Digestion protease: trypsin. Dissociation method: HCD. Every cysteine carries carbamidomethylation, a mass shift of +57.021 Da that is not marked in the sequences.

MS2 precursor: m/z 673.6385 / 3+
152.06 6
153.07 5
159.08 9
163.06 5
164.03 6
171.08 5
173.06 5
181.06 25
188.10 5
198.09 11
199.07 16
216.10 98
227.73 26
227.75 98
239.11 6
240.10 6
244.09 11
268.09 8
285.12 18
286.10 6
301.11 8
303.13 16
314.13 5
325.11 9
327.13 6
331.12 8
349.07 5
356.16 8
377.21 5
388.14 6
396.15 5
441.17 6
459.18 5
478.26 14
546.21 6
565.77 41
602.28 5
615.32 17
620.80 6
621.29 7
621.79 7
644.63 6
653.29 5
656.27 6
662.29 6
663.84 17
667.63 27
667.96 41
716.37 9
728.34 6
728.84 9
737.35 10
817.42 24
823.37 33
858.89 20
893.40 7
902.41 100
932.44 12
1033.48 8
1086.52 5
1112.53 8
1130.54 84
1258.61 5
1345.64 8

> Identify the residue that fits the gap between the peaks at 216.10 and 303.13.
The difference is 87.03, which corresponds to serine (S), residue mass 87.03.

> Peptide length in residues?
It contains 19 residues.

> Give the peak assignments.
377.21 is y3 | 478.26 is y4 | 615.32 is y5 | 716.37 is y6 | 817.42 is y7 | 932.44 is y8 | 1033.48 is y9 | 1130.54 is y10 | 565.77 is y10^2 | 1258.61 is y11 | 1345.64 is y12 | 737.35 is y13^2 | 823.37 is y15^2 | 858.89 is y16^2 | 902.41 is y17^2 | 644.63 is y18^3 | 216.10 is b2 | 303.13 is b3 | 546.21 is b6 | 1112.53 is y10-18 | 620.80 is y11-18^2 | 621.29 is y11-17^2 | 728.34 is y13-18^2 | 728.84 is y13-17^2 | 893.40 is y17-18^2 | 198.09 is b2-18 | 199.07 is b2-17 | 285.12 is b3-18 | 286.10 is b3-17 | 356.16 is b4-18 | 656.27 is b7-18 | 188.10 is a2 | 667.63 is parent-18^3 | 667.96 is parent-17^3 | 159.08 is internal-SA | 173.06 is internal-GD | 239.11 is internal-TH | 244.09 is internal-DQ | 301.11 is internal-GDQ | 314.13 is internal-PTD | 331.12 is internal-DQS | 388.14 is internal-GDQS | 459.18 is internal-DQSQ | 653.29 is internal-PTDTTH | 621.79 is y11-17^2 isotope

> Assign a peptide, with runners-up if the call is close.
1) SQSAGDQSQPTDTTHTTTR - confident